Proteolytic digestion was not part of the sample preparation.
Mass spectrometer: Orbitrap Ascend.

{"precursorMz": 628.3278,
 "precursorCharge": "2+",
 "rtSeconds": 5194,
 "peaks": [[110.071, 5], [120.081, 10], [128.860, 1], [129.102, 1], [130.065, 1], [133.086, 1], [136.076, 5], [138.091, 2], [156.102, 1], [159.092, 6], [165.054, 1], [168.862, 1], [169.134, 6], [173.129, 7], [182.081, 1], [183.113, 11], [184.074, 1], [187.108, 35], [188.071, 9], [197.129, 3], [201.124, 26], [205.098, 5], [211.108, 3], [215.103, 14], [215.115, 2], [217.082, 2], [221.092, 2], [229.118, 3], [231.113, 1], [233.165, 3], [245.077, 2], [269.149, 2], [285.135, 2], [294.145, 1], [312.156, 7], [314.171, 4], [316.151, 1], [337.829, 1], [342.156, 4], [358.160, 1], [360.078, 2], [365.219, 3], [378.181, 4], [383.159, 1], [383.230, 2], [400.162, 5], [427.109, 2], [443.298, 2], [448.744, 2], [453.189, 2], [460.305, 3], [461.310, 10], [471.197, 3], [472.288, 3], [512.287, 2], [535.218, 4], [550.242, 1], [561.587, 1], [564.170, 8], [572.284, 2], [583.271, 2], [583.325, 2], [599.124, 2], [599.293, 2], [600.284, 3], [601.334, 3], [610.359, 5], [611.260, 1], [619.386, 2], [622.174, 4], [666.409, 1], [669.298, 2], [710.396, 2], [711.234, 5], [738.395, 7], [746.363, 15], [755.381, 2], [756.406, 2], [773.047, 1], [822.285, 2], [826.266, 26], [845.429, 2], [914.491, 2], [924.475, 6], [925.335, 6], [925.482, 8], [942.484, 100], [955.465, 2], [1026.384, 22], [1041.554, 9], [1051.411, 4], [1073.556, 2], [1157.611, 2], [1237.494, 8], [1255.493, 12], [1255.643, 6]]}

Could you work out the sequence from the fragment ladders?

The precursor at m/z 628.3278, charge 2+, has a neutral mass of 1254.641 Da.

Take water plus a proton (19.018) as the start and read the y series from the C-terminus:
y1 205.098: +186.080 = W
y2 342.156: +137.058 = H
y3 471.197: +129.041 = E
y4 599.293: +128.096 = K
y5 746.363: +147.070 = F
y6 845.429: +99.066 = V
y7 942.484: +97.055 = P
y8 1041.554: +99.070 = V
Last y ion to MH+: 214.09 = a gap (could be D + V, in either order)

In the b series, reading runs from the N-terminus and begins at a proton (1.007):
b2 215.103: +214.096 = a gap (could be D + V, in either order)
b3 314.171: +99.068 = V
b ion 914.491: +600.320 = residues left unassigned
Whole peptide (MH+, less water) minus the last b ion: 323.15 = a gap (could be H + W, in either order)

Reading, N- to C-terminus: {214.096}VPVFKEHW (unresolved stretches are given as masses).

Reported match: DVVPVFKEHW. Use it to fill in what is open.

214.096 Da is DV, whose residues add up to 214.095.
The whole peptide comes to 1254.640 Da, against 1254.641 measured.

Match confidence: 0.99
Annotated peaks:
* 110.071 = imm H
* 120.081 = imm F
* 159.092 = imm W
* 169.134 = internal-VP-CO
* 187.108 = a2
* 197.129 = internal-VP
* 205.098 = y1
* 215.103 = b2
* 314.171 = b3
* 342.156 = y2
* 448.744 = b8-H2O++
* 453.189 = y3-H2O
* 471.197 = y3
* 472.288 = internal-PVFK
* 599.293 = y4
* 601.334 = internal-PVFKE
* 738.395 = internal-PVFKEH
* 746.363 = y5
* 845.429 = y6
* 914.491 = b8
* 924.475 = y7-H2O
* 942.484 = y7
* 1041.554 = y8
* 1255.643 = p